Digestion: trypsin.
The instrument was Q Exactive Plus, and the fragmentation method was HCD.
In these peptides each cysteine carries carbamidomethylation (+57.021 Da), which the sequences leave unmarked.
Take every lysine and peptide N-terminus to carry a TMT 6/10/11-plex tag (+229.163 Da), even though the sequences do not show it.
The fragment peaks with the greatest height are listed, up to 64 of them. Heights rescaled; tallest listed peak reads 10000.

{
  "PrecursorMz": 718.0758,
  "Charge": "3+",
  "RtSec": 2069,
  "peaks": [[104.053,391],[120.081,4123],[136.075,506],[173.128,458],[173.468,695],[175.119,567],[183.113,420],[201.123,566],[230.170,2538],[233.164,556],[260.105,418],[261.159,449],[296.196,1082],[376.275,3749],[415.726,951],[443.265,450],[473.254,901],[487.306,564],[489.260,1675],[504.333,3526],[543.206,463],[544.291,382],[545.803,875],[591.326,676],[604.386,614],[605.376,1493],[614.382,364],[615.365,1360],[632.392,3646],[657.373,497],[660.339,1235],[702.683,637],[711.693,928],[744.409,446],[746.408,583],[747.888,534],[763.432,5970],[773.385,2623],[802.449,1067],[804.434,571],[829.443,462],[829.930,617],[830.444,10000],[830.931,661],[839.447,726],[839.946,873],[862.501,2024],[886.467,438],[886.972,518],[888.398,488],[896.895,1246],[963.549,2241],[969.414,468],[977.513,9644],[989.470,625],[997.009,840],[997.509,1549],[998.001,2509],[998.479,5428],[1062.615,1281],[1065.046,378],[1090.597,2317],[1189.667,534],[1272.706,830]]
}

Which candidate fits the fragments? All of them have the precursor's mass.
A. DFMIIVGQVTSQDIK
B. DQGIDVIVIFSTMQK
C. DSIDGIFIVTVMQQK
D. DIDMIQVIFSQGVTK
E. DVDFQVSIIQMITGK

Answer C: DSIDGIFIVTVMQQK. Matched b and y ions by option: 2 for A, 3 for B, 12 for C, 1 for D and 1 for E.

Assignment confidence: confident
Ion assignments:
104.053	M immonium
120.081	F immonium
173.128	int. SI-CO
183.113	int. SI-H2O
201.123	int. SI
230.170	intact tag
233.164	int. IF-CO
260.105	int. MQ
261.159	int. IF
376.275	y1
487.306	y2-NH3
504.333	y2
614.382	y3-H2O
615.365	y3-NH3
632.392	y3
660.339	b4
746.408	y4-NH3
763.432	y4
802.449	a6
830.444	b6
862.501	y5
963.549	y6
977.513	b7
1062.615	y7
1090.597	b8
1189.667	b9
1272.706	b10-H2O